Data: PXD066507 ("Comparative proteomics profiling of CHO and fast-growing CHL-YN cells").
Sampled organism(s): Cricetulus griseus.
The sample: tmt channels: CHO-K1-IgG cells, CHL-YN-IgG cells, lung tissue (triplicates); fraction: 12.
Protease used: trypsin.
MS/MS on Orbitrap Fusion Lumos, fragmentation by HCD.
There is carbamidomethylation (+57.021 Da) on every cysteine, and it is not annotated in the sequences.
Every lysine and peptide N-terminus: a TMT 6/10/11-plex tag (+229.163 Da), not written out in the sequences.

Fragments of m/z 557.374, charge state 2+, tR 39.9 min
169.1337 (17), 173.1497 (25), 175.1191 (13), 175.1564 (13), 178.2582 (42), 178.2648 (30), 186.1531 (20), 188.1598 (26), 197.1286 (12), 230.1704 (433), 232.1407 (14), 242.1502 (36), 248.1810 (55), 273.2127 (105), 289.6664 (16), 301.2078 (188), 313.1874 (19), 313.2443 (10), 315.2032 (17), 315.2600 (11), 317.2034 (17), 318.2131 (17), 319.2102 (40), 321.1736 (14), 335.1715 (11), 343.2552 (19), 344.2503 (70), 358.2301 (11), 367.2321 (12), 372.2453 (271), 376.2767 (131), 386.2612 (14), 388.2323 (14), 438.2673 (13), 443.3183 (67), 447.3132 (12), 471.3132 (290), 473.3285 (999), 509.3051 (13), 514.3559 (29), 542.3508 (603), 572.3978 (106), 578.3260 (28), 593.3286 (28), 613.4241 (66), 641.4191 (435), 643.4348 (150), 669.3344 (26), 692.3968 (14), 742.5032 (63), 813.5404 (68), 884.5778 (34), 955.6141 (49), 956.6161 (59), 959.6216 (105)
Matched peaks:
| m/z | ion |
|---|---|
| 169.1337 | int VP-CO |
| 197.1286 | int VP |
| 230.1704 | cleaved tag |
| 242.1502 | int AVA |
| 273.2127 | a1 |
| 301.2078 | b1 |
| 344.2503 | a2 |
| 367.2321 | int VAVP |
| 372.2453 | b2 |
| 376.2767 | y1 |
| 443.3183 | a3 |
| 471.3132 | b3 |
| 473.3285 | y2 |
| 514.3559 | a4 |
| 542.3508 | b4 |
| 572.3978 | y3 |
| 613.4241 | a5 |
| 641.4191 | b5 |
| 643.4348 | y4 |
| 742.5032 | y5 |
| 813.5404 | y6 |
Peptide call: AAVAVPK (near certain, 99%)
PTMs: only the fixed ones
Matched intensity: 83%
Residues whose order the peaks leave open: none